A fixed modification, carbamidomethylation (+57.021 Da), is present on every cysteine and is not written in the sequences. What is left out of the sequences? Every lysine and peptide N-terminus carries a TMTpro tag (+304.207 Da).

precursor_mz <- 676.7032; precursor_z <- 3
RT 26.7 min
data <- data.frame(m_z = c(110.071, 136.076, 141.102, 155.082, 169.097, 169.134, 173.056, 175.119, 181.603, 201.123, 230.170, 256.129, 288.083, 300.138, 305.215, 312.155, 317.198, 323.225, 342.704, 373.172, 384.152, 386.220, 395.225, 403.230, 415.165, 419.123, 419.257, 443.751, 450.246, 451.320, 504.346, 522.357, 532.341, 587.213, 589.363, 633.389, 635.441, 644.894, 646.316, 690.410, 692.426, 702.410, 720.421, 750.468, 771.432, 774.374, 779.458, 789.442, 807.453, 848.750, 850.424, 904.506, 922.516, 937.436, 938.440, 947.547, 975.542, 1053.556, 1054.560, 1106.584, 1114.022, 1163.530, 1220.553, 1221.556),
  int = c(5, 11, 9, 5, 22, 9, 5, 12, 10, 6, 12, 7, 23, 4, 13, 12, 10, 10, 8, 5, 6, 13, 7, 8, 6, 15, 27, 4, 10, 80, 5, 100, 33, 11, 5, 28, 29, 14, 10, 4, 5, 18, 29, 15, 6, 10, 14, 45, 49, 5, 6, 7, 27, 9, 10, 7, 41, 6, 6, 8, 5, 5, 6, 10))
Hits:
#1 NLTSSPAMN[+0.9840]GDLAK (0.95)
Elemental formula: C74[13C]14H148N18[15N]4O29S | Monoisotopic mass: 2027.0854 Da | Matched intensity: 73% | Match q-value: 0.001 | From protein: 182 kDa tankyrase-1-binding protein (Tnks1bp1, P58871) | Position in protein: 243-256 | Protein's organism: Mus musculus | Neutral mass: 2027.088 Da
Ion assignments:
522.357 y(2)
451.320 y(1)
807.453 b(5)
789.442 b(5)-H2O
975.542 b(7)
532.341 b(2)
635.441 y(3)
720.421 b(4)
633.389 b(3)
419.257 b(1)
922.516 y(6)
288.083 int(N[+0.9840]GD)
169.097 int(PA)
702.410 b(4)-H2O
750.468 y(4)
419.123 int(MN[+0.9840]GD)
779.458 a(5)
305.215 intact tag
587.213 int(PAMN[+0.9840]GD)
141.102 int(PA-CO)
1106.584 b(8)
947.547 a(7)
256.129 int(SPA)
904.506 b(6)
1054.560 y(7) isotope
415.165 int(PAMN[+0.9840])
1053.556 y(7)
373.172 int(TSSP)
692.426 a(4)
504.346 a(2)
173.056 int(N[+0.9840]G)
300.138 int(PAM)

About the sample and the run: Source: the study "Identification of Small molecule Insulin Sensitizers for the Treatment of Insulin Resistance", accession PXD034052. This sample is of Mus musculus origin. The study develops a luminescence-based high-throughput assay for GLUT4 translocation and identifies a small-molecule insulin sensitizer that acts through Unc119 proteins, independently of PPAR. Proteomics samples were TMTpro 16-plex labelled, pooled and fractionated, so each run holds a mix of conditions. Sample details: multiplex: pooled TMTpro-16plex channels of mixed experimental conditions. The peptides come from proteins digested with trypsin. Tandem mass spectra were obtained on Orbitrap Eclipse by means of HCD fragmentation.